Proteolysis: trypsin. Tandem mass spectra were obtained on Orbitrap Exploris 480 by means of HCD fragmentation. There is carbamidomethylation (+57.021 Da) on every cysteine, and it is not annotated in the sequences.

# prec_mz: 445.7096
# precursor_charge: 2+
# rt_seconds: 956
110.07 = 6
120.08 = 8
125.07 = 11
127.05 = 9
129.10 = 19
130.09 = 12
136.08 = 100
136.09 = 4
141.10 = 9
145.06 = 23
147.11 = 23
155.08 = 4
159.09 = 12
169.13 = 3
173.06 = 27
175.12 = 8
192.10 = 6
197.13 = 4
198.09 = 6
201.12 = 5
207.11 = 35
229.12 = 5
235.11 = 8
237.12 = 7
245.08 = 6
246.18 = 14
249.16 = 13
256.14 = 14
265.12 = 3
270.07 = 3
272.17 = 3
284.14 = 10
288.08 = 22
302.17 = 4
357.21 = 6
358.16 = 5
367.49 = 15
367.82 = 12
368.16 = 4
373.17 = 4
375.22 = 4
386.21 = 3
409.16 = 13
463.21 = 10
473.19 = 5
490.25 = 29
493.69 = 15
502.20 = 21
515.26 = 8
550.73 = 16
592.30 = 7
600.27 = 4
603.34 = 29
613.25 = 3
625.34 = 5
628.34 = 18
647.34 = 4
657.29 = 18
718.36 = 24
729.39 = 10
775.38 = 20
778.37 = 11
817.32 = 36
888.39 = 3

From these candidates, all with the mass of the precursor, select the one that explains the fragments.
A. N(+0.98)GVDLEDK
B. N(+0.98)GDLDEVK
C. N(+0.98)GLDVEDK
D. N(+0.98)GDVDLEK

Option B. A count of matched b and y ions gives 4 for A, 10 for B, 5 for C and 7 for D.

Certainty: 0.99
Fragment annotation:
y(4)	490.25
y(5)	603.34
b(2)	173.06
y(6)	718.36
y(1)	147.11
a(2)	145.06
b(3)	288.08
y(7)	775.38
y(1)-H2O	129.10
y(2)	246.18
y(1)-NH3	130.09
y(3)-H2O	357.21
LDE internal	358.16
y(3)	375.22
y(5)^2	302.17
b(3)-H2O	270.07